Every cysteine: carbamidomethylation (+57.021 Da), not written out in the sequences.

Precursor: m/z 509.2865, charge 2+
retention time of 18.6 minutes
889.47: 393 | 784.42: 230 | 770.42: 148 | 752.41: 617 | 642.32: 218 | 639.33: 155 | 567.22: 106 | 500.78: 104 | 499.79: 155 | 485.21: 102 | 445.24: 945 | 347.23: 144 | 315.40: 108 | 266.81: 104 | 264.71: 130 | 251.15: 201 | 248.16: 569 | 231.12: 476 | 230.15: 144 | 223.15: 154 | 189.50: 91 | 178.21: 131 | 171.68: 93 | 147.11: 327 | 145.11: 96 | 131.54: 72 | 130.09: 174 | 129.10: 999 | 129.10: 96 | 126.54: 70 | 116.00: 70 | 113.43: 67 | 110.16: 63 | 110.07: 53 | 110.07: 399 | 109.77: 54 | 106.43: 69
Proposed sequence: KHLEYVTK (prob. 0.99)
Chemical formula: C47H76N12O13
Calculated mass: 1016.5655 Da
Mass error: -6.9 ppm
Explained intensity: 67%
Backbone bonds with an ion: 6 of 7
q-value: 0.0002
Protein: Methyltransferase type 11 (Fjoh_4631, A5FAZ6)
Location: 142-149
Observed mass: 1016.558 Da
Residues the ladder does not order: E4-Y5
Interpreted peaks: imm. H at 110.07, y1-H2O at 129.10, y1-NH3 at 130.09, y1 at 147.11, int HL-CO at 223.15, y2-H2O at 230.15, y2 at 248.16, int HL at 251.15, y3 at 347.23, y7 2+ at 445.24, parent-NH3 2+ at 500.78, y5 at 639.33, y6 at 752.41, b6 at 770.42, y7 at 889.47

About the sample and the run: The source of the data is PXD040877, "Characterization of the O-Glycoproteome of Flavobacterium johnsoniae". The analysed material came from Flavobacterium johnsoniae UW101. Sample details: strain: UW101; material: soluble fraction; extract: SDS-PAGE gel bands, trypsin digest. Protein cleavage by trypsin. The peptides were measured on Orbitrap Fusion Lumos.